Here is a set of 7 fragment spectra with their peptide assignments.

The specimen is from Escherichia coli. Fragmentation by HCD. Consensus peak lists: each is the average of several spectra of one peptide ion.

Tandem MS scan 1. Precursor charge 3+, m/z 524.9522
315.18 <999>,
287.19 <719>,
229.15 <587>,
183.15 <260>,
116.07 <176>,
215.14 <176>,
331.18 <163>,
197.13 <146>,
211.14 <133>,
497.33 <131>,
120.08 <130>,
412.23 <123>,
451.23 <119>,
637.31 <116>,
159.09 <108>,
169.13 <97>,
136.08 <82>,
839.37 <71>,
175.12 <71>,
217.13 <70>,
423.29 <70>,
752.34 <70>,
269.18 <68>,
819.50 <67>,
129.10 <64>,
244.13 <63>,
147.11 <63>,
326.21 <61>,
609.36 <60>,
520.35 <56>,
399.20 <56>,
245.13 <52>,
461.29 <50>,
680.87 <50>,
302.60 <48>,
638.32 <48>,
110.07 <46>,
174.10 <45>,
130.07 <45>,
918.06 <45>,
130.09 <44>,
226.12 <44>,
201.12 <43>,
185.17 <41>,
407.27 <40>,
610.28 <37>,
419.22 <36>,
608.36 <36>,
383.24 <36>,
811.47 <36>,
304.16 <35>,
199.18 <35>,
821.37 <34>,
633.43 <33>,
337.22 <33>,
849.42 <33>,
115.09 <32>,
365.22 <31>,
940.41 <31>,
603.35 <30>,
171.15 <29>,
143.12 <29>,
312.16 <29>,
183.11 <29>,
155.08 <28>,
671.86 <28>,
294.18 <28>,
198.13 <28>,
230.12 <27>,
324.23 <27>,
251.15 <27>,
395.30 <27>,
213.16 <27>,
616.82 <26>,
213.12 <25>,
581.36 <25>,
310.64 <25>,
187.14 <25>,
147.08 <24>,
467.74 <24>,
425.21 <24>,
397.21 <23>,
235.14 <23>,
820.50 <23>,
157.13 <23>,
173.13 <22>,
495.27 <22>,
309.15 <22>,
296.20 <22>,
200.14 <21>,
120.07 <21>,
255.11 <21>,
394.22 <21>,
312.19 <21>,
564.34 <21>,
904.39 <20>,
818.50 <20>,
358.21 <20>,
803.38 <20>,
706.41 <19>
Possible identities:
- IPVIPLTSDWFER | 99%
Peak labels:
y1 175.12
y2 304.16
y3 451.23
y3++ 226.12
y4 637.31
y5 752.34
y6 839.37
y7 940.41
b2 211.14
b4 423.29
b5 520.35
b6 633.43
y4-NH3++ 310.64
y6-H2O 821.37
a2 183.15
a4 395.30
imm. F 120.08
imm. W 159.09
y4 isotope 638.32

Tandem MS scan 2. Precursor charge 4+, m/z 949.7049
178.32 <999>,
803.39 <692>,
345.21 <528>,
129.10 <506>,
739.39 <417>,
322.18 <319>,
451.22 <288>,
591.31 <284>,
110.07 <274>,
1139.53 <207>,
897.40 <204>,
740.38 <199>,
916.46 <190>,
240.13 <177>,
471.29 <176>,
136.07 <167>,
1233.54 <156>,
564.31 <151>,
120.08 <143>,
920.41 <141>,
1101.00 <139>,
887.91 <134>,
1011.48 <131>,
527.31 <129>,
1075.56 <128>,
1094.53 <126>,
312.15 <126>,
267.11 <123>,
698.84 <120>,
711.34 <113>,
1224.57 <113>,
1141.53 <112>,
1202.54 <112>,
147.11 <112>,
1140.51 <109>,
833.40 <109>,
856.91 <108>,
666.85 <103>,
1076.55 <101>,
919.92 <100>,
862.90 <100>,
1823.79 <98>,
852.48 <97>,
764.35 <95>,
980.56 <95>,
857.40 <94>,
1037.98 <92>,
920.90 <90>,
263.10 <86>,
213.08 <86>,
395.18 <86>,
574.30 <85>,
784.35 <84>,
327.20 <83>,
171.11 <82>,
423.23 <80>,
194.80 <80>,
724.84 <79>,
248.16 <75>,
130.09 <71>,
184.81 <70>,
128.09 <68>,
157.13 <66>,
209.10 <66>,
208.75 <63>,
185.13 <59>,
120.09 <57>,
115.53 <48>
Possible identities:
- IAHELM[+15.9949]ADLEKETVDFVDNYDGTEKIPDVM[+15.9949]PTK | 99%
Peak labels:
y1 147.11
y2 248.16
y3 345.21
y5 591.31
y7 803.39
y8 916.46
y16++ 919.92
b2 185.13
b3 322.18
b4 451.22
b5 564.31
b6 711.34
b8 897.40
b10 1139.53
b12++ 698.84
y1-H2O 129.10
y1-NH3 130.09
y3-H2O 327.20
y5-CH4SO 527.31
y7-CH4SO 739.39
y8-CH4SO 852.48
y9-CH4SO 980.56
y16-CH4SO++ 887.91
y20-NH3++ 1141.53
b8-CH4SO 833.40
a2 157.13
a4 423.23
internal AH 209.10
internal PD 213.08
internal DF 263.10
internal HE 267.11
internal PDV 312.15
imm. H 110.07
imm. F 120.08
imm. Y 136.07
y7-CH4SO isotope 740.38
y16++ isotope 920.41
b10 isotope 1140.51

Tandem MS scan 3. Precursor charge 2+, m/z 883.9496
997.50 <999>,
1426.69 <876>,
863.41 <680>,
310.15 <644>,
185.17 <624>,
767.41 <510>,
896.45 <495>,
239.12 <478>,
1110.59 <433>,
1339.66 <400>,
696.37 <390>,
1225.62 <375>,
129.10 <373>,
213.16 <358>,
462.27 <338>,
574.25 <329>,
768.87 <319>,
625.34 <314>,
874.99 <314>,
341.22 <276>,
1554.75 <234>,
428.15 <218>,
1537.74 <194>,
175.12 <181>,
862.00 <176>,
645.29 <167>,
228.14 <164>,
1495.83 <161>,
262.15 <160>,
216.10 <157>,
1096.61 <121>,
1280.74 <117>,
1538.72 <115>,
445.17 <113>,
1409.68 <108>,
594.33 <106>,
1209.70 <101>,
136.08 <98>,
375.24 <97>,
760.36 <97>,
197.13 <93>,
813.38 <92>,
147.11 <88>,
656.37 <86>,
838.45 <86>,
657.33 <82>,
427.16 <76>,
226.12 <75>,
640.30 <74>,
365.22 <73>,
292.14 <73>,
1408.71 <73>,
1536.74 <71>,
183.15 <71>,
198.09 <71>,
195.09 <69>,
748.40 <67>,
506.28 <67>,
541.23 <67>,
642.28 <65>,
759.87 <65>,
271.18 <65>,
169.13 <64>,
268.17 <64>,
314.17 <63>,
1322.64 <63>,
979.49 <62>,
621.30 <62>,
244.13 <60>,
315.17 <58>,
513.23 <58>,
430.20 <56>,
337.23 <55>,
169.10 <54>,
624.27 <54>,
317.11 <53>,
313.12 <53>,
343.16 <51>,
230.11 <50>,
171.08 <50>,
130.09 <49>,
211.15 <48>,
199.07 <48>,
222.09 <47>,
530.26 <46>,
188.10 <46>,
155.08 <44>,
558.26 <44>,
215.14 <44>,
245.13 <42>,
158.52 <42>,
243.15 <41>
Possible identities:
- IVQSNDLTEAAYSLSR | 99%
Peak labels:
y1 175.12
y2 262.15
y3 375.24
y4 462.27
y5 625.34
y6 696.37
y7 767.41
y8 896.45
y9 997.50
y10 1110.59
y11 1225.62
y12 1339.66
y13 1426.69
y14 1554.75
b2 213.16
b3 341.22
b6 657.33
y9-H2O 979.49
y12-NH3 1322.64
y14-H2O 1536.74
y14-NH3 1537.74
y14-H2O++ 768.87
b6-NH3 640.30
a2 185.17
internal QS-CO 188.10
internal LT-H2O 197.13
internal QS-H2O 198.09
internal LT 215.14
internal QS 216.10
internal VQ 228.14
internal VQS 315.17
internal SND 317.11
internal NDL 343.16
internal SNDL 430.20
internal QSND 445.17
imm. Y 136.08
y14-NH3 isotope 1538.72

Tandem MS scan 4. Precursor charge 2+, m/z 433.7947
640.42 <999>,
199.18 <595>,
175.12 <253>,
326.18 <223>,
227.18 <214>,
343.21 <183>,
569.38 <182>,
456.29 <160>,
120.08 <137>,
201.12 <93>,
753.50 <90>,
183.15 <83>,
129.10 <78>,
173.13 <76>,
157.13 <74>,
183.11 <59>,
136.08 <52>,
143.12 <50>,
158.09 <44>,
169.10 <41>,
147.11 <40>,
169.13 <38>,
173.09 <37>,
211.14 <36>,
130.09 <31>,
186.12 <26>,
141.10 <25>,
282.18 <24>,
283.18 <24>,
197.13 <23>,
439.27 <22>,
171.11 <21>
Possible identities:
- IIAIIPAR | 99%
Peak labels:
y1 175.12
y3 343.21
y4 456.29
y5 569.38
y6 640.42
y7 753.50
b2 227.18
y1-NH3 158.09
y3-NH3 326.18
y4-NH3 439.27
a2 199.18
internal PA-CO 141.10
internal PA 169.10
internal IP-CO 183.15
internal IP 211.14
internal IPA 282.18

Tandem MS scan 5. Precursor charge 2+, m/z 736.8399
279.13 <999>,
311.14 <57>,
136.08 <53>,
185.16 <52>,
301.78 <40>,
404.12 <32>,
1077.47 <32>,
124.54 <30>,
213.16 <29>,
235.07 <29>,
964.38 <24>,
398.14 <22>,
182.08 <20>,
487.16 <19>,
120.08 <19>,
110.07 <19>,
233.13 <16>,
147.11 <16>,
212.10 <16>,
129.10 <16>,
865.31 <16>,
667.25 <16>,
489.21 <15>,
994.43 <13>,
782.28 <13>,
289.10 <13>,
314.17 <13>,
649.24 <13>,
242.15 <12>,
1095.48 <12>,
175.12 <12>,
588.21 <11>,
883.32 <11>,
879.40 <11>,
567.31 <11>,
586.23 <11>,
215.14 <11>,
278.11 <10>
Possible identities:
- IVGGYTC[+57.0215]GAN[+0.9840]TVPY | 90%
Peak labels:
y1 182.08
y2 279.13
b2 213.16
b9 879.40
b10 994.43
b11 1095.48
b11-H2O 1077.47
a2 185.16
internal GGY 278.11
internal C[+57.0215]GA 289.10
internal C[+57.0215]GAN[+0.9840] 404.12
imm. Y 136.08

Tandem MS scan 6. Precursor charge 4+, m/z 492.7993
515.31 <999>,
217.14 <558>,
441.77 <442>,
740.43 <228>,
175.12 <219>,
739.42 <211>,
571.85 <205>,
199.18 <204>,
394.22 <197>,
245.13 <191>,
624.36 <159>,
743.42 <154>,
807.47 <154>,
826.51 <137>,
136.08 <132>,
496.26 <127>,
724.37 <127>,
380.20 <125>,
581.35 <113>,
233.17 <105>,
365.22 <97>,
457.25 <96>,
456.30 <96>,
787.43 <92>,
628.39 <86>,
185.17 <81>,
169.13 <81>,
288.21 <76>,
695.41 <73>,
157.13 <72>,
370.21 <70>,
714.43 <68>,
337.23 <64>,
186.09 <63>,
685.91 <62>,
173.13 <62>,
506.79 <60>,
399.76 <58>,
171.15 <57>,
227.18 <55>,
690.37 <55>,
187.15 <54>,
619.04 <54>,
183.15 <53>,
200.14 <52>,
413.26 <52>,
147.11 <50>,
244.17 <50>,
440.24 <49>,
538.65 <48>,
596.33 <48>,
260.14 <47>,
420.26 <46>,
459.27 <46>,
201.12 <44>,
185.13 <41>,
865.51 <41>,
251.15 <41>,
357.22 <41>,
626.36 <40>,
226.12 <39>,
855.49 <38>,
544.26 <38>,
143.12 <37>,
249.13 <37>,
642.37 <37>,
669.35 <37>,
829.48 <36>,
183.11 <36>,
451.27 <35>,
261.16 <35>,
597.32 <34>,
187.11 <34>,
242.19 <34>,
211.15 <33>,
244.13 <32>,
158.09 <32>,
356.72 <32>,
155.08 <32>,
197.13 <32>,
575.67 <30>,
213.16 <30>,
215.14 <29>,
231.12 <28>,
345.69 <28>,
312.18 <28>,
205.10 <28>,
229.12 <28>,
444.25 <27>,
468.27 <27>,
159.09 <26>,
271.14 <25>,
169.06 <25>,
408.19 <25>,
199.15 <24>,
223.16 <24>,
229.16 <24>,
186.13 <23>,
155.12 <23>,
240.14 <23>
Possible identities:
- ILKKDDLIFGLVRPANR | 99%
Peak labels:
y1 175.12
y4 457.25
y6++ 356.72
y7++ 413.26
y8++ 441.77
y9++ 515.31
y10++ 571.85
y11++ 628.39
y12++ 685.91
y13++ 743.42
y14++ 807.47
y14+++ 538.65
y15+++ 581.35
y16+++ 619.04
b2 227.18
b4++ 242.19
b6++ 357.22
b7 826.51
y1-NH3 158.09
y5-NH3 596.33
y8-NH3 865.51
y9-NH3++ 506.79
b3-H2O++ 169.13
a2 199.18
internal LV-CO 185.17
internal AN 186.09
internal DL-CO 201.12
internal FG 205.10
internal LV 213.16
internal DL 229.12
internal IF-CO 233.17
internal KD 244.13
internal IF 261.16
y5-NH3 isotope 597.32

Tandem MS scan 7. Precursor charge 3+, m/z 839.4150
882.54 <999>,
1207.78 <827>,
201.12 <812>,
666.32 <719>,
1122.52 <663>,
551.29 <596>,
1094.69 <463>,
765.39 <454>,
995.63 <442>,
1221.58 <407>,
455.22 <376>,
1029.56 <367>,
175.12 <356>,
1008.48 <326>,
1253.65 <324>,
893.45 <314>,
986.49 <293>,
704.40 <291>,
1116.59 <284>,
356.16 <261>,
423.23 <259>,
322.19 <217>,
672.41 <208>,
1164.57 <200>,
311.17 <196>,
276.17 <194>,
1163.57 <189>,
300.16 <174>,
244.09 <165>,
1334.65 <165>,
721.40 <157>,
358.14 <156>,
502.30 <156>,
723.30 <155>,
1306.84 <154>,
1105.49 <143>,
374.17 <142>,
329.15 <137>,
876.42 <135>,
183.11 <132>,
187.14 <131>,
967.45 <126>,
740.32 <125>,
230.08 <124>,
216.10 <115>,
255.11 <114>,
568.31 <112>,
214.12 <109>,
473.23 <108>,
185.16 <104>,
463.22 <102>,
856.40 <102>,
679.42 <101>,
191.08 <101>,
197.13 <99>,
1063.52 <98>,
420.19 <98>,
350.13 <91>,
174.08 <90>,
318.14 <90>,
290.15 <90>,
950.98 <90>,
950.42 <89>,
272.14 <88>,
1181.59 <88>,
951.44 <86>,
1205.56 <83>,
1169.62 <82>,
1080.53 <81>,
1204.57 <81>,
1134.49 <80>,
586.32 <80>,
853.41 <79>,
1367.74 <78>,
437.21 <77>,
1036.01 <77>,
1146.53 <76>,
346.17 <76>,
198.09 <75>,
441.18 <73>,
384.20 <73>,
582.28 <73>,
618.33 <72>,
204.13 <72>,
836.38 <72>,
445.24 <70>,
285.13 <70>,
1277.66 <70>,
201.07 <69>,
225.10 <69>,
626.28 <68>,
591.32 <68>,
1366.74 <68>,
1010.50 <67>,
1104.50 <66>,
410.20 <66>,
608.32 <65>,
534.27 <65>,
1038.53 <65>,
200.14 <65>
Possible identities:
- IGEYYNLN[+0.9840]LTIVNDQVDQTFR | 98%
Peak labels:
y1 175.12
y2 322.19
y3 423.23
y4 551.29
y5 666.32
y6 765.39
y7 893.45
y8 1008.48
y9 1122.52
y10 1221.58
b3 300.16
b4 463.22
b5 626.28
b6 740.32
b7 853.41
y4-NH3 534.27
y7-NH3 876.42
y9-H2O 1104.50
y9-NH3 1105.49
y10-NH3 1204.57
b6-NH3 723.30
b7-NH3 836.38
b8-H2O 950.42
b9-H2O 1063.52
internal VND 329.15
internal GEY 350.13
internal NDQ 358.14
internal YYN 441.18
b8-H2O isotope 951.44
y10-NH3 isotope 1205.56